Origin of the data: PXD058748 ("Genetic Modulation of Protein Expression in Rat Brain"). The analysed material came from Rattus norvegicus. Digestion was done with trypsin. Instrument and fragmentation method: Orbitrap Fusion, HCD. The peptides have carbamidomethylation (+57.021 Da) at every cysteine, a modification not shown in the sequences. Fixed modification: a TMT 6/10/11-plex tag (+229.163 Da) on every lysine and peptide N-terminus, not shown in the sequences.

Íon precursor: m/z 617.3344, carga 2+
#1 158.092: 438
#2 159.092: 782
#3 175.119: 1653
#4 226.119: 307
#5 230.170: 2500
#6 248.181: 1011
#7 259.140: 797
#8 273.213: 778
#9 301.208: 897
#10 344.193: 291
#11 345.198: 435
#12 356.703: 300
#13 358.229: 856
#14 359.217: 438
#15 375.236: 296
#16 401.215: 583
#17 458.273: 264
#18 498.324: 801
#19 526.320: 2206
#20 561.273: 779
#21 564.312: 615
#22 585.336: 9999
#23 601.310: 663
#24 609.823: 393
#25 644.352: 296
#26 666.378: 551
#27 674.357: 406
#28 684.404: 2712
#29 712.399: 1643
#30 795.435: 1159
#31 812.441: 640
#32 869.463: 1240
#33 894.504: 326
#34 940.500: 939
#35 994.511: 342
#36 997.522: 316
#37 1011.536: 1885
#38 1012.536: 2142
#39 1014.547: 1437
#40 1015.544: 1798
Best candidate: AGPAWM[Oxidation]VTR (0.99)
Chemical formula: C52[13C]4H89N14[15N]O14S
Monoisotopic mass: 1232.6539 Da
Bond coverage: 6 of 8
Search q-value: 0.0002
Species: Rattus norvegicus
Observed mass: 1232.654 Da
Ion assignments:
  158.092 y1-NH3
  159.092 W immonium
  175.119 y1
  226.119 internal GPA
  230.170 whole tag
  259.140 y2-NH3
  273.213 a1
  301.208 b1
  358.229 b2
  375.236 y3
  458.273 y4-CH4SO
  498.324 a4
  526.320 b4
  585.336 parent-CH4SO^2
  644.352 y5-CH4SO
  684.404 a5
  712.399 b5
  795.435 b6-CH4SO
  812.441 y7-CH4SO
  869.463 y8-CH4SO
  894.504 b7-CH4SO
  940.500 b7-H2O